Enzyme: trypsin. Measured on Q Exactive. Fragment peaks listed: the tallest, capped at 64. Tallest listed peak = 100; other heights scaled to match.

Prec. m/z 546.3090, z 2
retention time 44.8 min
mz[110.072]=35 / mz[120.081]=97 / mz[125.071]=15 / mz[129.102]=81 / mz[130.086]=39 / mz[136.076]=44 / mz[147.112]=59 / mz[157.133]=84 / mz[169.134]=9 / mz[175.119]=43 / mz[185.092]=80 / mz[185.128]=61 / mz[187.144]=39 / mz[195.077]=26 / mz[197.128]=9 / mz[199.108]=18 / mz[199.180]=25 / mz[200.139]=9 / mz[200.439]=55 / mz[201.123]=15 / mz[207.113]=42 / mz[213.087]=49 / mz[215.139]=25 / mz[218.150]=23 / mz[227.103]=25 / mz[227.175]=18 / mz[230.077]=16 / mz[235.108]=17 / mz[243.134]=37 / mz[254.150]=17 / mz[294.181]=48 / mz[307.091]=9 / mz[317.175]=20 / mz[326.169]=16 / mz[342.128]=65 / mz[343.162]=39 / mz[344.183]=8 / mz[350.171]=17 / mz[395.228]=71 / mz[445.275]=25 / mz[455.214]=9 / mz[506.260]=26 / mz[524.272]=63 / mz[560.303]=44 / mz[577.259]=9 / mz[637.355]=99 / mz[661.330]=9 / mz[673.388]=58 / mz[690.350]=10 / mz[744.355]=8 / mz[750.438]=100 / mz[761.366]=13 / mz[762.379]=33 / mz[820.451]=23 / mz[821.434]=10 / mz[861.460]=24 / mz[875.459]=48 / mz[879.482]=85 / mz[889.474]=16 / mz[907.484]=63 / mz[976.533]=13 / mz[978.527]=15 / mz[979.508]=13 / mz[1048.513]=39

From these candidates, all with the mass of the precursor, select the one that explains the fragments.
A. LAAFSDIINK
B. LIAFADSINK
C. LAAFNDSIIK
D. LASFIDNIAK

LASFIDNIAK, choice D. Matches (b and y ions) = 4 for A, 4 for B, 4 for C and 9 for D.

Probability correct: 99%
Peaks accounted for: 147.112 y1, 218.150 y2, 445.275 y4, 560.303 y5, 673.388 y6, 820.451 y7, 907.484 y8, 978.527 y9, 185.128 b2, 129.102 y1-H2O, 130.086 y1-NH3, 200.139 y2-H2O, 201.123 y2-NH3, 889.474 y8-H2O, 254.150 b3-H2O, 744.355 b7-NH3, 157.133 a2, 343.162 int(IDN), 120.081 F immonium